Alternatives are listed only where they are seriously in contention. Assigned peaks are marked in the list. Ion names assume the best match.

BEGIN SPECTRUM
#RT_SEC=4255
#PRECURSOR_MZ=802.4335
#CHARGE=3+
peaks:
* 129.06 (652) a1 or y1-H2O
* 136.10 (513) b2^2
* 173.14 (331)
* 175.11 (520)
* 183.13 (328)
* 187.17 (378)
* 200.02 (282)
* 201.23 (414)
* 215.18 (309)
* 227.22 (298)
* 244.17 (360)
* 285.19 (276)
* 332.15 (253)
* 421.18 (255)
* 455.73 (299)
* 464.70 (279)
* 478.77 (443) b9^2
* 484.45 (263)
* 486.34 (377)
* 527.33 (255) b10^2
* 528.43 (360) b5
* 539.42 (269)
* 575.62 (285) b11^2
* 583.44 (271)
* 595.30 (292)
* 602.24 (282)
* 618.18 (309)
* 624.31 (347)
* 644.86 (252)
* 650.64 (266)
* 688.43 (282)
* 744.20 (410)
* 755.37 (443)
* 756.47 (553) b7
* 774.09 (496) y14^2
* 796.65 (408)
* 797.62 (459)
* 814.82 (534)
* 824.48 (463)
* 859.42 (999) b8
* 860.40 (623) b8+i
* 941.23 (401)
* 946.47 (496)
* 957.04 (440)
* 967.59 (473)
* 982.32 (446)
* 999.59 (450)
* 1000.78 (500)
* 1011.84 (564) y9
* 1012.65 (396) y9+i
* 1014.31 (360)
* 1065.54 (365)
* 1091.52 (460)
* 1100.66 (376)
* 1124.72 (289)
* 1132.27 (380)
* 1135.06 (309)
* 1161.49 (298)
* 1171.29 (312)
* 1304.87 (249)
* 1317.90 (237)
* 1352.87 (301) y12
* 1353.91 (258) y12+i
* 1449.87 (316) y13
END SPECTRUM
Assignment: RNGSLLDCPPPEDPTIAQLLKK [0.90]
Modifications: none
Calculated monoisotopic mass: 2404.2784 Da
Matched intensity: 29%
From protein: Phosphoinositide 3-kinase regulatory subunit 4 (Pik3r4, Q8VD65)
Position in protein: 752-773
Order not shown by the fragments: R1-N2, G3-L5, L6-D7, E12-D13, P14-K22

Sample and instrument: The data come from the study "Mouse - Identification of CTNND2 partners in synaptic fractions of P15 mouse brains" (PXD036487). Organism(s): Mus musculus. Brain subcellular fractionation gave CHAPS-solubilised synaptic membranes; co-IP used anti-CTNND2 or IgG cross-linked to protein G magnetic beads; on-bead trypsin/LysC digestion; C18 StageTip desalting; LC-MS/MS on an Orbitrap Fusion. Sample details: strain: Swiss; material: brain synaptic membrane fraction; time: postnatal day 15. Proteins were digested with trypsin. Fragment spectra were generated by HCD and measured on Orbitrap Fusion. Fragment m/z values are accurate only to about 0.5.